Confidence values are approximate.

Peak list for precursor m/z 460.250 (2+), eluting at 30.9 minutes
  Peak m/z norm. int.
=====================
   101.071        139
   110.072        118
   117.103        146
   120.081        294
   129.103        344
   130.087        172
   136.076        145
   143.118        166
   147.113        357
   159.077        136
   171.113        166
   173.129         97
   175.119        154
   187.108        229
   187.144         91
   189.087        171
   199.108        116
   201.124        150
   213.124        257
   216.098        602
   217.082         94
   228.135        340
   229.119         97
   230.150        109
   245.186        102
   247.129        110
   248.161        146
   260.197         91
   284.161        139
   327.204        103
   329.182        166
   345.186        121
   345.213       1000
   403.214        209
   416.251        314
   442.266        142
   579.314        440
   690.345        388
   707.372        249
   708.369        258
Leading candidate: [Acetyl]-AVQYAPTK
Estimated probability: 99%
PTMs: acetylation on the N-terminus; Theoretical neutral mass: 918.4811 Da; Backbone bonds with an ion: 6 of 7; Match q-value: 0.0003; From protein: Claspin-like (LOC116292010, A0A6P8HR02)
Peak labels:
- 101.071: Imm-Q
- 129.103: y1-H2O
- 130.087: y1-NH3
- 136.076: Imm-Y
- 147.113: y1
- 171.113: internal PT-CO
- 199.108: internal PT
- 213.124: b2
- 228.135: internal VQ
- 230.150: y2-H2O
- 248.161: y2
- 327.204: y3-H2O
- 345.186: y6-H2O^2
- 345.213: y3
- 416.251: y4
- 579.314: y5
- 690.345: y6-NH3
- 707.372: y6

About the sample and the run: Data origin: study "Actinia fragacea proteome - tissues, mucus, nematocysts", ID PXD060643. The biological material was derived from Actinia fragacea. Sample conditions: extract: SDT buffer protein extract, trypsin digest. Proteolytic enzyme: trypsin. The instrument was Q Exactive HF, and the fragmentation method was HCD.